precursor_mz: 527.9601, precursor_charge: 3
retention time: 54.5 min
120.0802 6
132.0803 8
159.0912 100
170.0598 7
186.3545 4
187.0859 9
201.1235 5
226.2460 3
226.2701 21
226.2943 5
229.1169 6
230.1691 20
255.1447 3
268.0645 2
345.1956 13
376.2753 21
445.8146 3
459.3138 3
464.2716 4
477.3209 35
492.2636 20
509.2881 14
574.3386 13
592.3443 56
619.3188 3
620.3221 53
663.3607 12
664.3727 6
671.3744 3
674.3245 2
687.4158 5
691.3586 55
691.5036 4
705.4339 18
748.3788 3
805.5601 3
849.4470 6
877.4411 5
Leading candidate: (+229.16)-DFQAWLDTK(+229.16) (prob. 99%)
Error: -1.2 ppm | Matched intensity: 82% | Cleavages seen: 8 of 8 | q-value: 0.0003 | Protein match: Dystonin (DST, Q03001) | Location: 4857-4865 | Observed mass: 1580.858 Da
Explained peaks: immonium F (120.0802) | immonium W (159.0912) | internal-LD-CO (201.1235) | internal-LD (229.1169) | tag ion (230.1691) | b1 (345.1956) | y1 (376.2753) | y2-H2O (459.3138) | a2 (464.2716) | y2 (477.3209) | b2 (492.2636) | y3-H2O (574.3386) | y3 (592.3443) | b3 (620.3221) | a4 (663.3607) | y4-H2O (687.4158) | b4 (691.3586) | y4 (705.4339) | a5 (849.4470) | b5 (877.4411)

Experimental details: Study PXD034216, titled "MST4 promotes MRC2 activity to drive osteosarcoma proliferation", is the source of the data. The sample under study is from Homo sapiens. The sample: strain: SaOS-2; material: osteosarcoma cells; tmt mix: MST4 overexpression and empty vector control, three replicates each. For digestion, trypsin was used. For these measurements the instrument was Orbitrap Fusion and fragmentation was done by HCD.